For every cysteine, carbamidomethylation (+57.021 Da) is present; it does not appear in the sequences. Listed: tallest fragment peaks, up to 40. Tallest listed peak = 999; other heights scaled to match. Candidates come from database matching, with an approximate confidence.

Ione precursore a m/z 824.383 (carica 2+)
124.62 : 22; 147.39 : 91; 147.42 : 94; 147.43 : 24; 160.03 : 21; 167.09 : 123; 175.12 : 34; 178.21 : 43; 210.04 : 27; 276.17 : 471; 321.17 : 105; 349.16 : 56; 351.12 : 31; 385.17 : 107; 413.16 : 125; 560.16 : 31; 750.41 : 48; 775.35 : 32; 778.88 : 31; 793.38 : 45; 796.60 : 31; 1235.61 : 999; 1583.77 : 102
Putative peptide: AM[Oxidation]GHPCEVFVIDTR
Assignment confidence: high, 90%
Modifications: oxidation on M2
Molecular formula: C70H110N20O22S2
Calculated mass: 1646.7545 Da
Explained intensity: 68%
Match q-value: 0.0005
Neutral mass: 1646.751 Da
Residues the ladder does not order: A1-H4, P5-V8, F9-D12
Labelled peaks:
m/z 175.12: y1
m/z 276.17: y2
m/z 349.16: b4-CH4SO
m/z 385.17: a4
m/z 413.16: b4
m/z 750.41: y6
m/z 1235.61: y10

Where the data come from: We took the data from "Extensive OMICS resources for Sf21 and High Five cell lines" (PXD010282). Organisms in this study: Spodoptera frugiperda and Trichoplusia ni. Enzymatic digestion was performed using trypsin. The software merged each recognised isotope cluster into one peak at charge 1.